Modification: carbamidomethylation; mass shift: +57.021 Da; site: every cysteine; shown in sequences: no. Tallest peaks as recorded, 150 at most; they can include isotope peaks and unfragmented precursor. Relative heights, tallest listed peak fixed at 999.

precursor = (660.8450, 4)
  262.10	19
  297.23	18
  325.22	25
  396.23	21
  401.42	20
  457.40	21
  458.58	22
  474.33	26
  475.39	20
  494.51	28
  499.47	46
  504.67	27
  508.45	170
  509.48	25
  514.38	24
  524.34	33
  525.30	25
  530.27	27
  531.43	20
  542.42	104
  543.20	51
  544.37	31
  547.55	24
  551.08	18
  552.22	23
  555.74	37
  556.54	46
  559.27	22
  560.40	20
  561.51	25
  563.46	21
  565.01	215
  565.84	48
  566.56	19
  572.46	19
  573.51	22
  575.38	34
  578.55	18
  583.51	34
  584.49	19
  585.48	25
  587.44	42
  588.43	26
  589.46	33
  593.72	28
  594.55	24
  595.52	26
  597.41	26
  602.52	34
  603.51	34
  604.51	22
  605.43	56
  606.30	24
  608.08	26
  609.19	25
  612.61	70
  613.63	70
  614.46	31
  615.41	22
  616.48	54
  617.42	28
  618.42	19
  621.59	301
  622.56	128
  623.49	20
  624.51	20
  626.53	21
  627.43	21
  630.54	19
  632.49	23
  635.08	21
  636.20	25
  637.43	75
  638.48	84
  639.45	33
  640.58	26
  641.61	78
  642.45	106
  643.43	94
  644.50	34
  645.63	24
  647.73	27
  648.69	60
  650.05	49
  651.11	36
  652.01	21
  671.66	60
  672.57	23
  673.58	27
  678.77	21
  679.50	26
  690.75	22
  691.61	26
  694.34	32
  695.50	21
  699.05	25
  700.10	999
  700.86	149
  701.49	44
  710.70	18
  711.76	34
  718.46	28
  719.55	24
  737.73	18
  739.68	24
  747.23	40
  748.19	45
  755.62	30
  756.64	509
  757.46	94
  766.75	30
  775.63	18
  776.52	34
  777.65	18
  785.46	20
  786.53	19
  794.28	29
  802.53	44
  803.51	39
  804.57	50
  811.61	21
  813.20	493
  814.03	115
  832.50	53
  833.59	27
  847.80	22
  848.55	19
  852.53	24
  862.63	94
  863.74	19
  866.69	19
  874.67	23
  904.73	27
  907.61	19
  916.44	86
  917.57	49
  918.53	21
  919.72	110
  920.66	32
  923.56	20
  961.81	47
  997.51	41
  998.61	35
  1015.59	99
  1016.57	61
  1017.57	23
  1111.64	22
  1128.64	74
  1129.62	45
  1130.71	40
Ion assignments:
605.43 y5
718.46 y6
832.50 y7
700.10 y13^2
756.64 y14^2
813.20 y15^2
862.63 y16^2
919.72 y17^2
802.53 b7
916.44 b8
1015.59 b9
508.45 b9^2
1128.64 b10
565.01 b10^2
621.59 b11^2
638.48 b6-NH3
542.42 b5 or y15^3
606.30 y5+i
639.45 b6-NH3+i
833.59 y7+i
917.57 b8+i
1016.57 b9+i
1129.62 b10+i
Candidates, best first:
#1 ENVAQLFNVLLGDSHGLNIETLDK via the M+1 peak: 90%
Modifications: none
Chemical formula: C116H187N31O39
Calculated monoisotopic mass: 2638.3602 Da
Matched intensity: 47%
Bonds covered: 8 of 23
Measured neutral mass: 2639.351 Da (M+1 peak)

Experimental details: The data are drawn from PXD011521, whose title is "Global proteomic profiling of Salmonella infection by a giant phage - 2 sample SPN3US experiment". Peptides were generated by digestion with trypsin. Instrument | LTQ Orbitrap Velos. Fragment tolerance: 0.5 m/z.